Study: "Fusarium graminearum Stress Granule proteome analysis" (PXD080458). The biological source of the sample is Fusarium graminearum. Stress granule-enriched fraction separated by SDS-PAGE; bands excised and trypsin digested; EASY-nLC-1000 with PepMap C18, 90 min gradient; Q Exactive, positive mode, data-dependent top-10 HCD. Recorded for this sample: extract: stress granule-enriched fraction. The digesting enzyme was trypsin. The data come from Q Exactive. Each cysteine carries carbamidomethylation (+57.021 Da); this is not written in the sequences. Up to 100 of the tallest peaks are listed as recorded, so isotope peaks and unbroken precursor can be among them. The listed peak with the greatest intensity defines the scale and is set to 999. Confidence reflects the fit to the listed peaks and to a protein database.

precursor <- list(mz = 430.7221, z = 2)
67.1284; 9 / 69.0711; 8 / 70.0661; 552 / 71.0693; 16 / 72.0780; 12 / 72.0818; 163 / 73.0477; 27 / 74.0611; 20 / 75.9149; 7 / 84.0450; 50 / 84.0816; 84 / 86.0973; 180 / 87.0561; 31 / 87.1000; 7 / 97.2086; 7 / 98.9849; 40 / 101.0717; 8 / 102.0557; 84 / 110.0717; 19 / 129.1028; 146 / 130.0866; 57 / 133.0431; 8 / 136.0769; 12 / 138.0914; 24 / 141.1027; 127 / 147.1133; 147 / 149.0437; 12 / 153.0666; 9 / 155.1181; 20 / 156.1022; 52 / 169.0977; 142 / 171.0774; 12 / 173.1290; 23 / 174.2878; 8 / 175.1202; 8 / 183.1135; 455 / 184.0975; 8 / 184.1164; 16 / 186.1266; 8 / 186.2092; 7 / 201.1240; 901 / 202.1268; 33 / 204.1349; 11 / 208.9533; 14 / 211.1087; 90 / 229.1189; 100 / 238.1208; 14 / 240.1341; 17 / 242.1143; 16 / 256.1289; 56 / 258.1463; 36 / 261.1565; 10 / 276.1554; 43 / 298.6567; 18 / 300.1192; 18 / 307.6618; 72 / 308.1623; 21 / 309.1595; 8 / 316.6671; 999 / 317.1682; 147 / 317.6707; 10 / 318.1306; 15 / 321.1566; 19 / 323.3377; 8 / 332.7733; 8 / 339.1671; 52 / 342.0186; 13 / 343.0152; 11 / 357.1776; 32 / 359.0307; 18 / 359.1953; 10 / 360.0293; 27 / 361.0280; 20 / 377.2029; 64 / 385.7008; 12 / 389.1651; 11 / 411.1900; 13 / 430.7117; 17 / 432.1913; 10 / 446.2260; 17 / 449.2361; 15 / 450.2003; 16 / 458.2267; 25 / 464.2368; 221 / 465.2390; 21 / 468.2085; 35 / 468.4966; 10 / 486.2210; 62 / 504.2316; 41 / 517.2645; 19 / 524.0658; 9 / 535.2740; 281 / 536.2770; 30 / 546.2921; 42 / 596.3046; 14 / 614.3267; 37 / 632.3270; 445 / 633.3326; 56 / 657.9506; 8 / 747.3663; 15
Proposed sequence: EVPASTEK
Match probability: 99%
Alternative assignments: n/a
Elemental formula: C36H61N9O15
Precursor mass error: +1.1 ppm
Intensity explained: 77%
Bond coverage: 6 of 7
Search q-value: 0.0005
Protein match: 60S ribosomal protein L6 (FUG_LOCUS257870, A0A2H3GA00)
Position in protein: 16-23
Residues whose order the peaks leave open: E1-V2
What each peak is: y6++ = 316.6671, a2 = 201.1240, immonium P = 70.0661, y6 = 632.3270, y5 = 535.2740, y4 = 464.2368, immonium V = 72.0818, y1 = 147.1133, y6++ isotope = 317.1682, y1-H2O = 129.1028, internal PA = 169.0977, internal PA-CO = 141.1027, b2 = 229.1189, b2-H2O = 211.1087, immonium K-NH3 = 84.0816, a1 = 102.0557, y6-H2O++ = 307.6618, y3 = 377.2029, internal PASTE = 486.2210, y1-NH3 = 130.0866, y6 isotope = 633.3326, internal PAS = 256.1289, immonium E-H2O = 84.0450, y2 = 276.1554, y2-H2O = 258.1463, a2 isotope = 202.1268, internal PAST = 357.1776, y5 isotope = 536.2770, y6-H2O++ isotope = 308.1623, y4 isotope = 465.2390, immonium T = 74.0611, y5-H2O = 517.2645, internal STE-H2O = 300.1192, y4-H2O = 446.2260, immonium P isotope = 71.0693, internal STE = 318.1306, internal PAS-H2O = 238.1208, internal ASTE = 389.1651, y3-H2O = 359.1953, y6++ 2nd isotope = 317.6707